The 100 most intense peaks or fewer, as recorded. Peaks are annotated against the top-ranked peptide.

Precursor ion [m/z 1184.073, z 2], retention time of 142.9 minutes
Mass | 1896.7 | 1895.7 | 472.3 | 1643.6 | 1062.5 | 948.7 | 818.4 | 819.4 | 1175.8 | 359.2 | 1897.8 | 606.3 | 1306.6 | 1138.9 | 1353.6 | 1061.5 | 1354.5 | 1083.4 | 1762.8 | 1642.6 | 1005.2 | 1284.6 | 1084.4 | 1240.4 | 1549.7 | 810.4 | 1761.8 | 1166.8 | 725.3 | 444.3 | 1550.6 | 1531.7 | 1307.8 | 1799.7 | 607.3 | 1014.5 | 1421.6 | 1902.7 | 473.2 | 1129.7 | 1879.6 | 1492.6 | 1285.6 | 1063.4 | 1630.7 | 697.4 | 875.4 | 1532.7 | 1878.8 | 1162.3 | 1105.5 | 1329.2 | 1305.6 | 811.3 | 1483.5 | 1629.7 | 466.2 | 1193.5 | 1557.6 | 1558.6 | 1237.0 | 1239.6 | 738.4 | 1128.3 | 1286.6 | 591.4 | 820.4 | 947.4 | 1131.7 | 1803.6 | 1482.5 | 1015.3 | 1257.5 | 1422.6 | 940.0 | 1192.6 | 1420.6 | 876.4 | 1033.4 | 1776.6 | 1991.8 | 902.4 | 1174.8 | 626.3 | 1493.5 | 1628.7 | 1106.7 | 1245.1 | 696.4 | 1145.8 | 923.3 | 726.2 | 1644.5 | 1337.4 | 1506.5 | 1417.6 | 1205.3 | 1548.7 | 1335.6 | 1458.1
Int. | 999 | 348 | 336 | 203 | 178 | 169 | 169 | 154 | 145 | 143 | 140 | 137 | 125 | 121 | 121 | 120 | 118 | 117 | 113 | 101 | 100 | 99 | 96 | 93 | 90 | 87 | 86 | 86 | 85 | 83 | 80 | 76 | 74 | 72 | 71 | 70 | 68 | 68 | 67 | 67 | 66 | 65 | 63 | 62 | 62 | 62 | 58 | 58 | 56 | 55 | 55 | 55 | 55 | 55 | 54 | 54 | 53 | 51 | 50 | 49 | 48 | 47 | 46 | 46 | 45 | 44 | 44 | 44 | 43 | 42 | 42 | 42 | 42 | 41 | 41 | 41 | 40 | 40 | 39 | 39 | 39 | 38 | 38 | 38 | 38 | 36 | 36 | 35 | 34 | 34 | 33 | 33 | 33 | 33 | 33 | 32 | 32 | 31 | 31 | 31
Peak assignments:
359.2 b1
444.3 a2
466.2 y4
472.3 b2
473.2 b2 M+1
626.3 b4
696.4 y6
697.4 a5
725.3 b5
726.2 b5 M+1
810.4 y7
811.3 y7 M+1
923.3 y8
948.7 y17 2+
1005.2 y18 2+
1014.5 b7
1015.3 b7 M+1
1083.4 y9
1084.4 y9 M+1
1128.3 b8
1175.8 p-NH3 2+
1239.6 y11
1284.6 b10
1285.6 b10 M+1
1335.6 y12-H2O
1353.6 y12
1354.5 y12 M+1
1482.5 y13
1557.6 b12
1558.6 b12 M+1
1642.6 y14
1878.8 y17-NH3
1879.6 y17-NH3 M+1
1895.7 y17
1991.8 y18-NH3
Putative IDs: {"(tmt)-EIPGVC(cam)ENGVC(cam)INMVGSFR": 0.99}
Formula: C97[13C]4H164N27[15N]O31S3
Monoisotopic mass: 2366.1384 Da
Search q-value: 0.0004
Source protein: Fibrillin-1 (FBN1, P35555)
Location: 1772-1790
Organism: Homo sapiens
Measured neutral mass: 2366.131 Da
Stretches of unproven order: P3-G4, G9-V10, M14-V15, G16-R19

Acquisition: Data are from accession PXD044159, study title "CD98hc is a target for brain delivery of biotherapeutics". Source species: Homo sapiens. Proteolysis: trypsin. MS/MS on Orbitrap Fusion, fragmentation by CID. Fragment masses are of low resolution, good to about 0.5 m/z.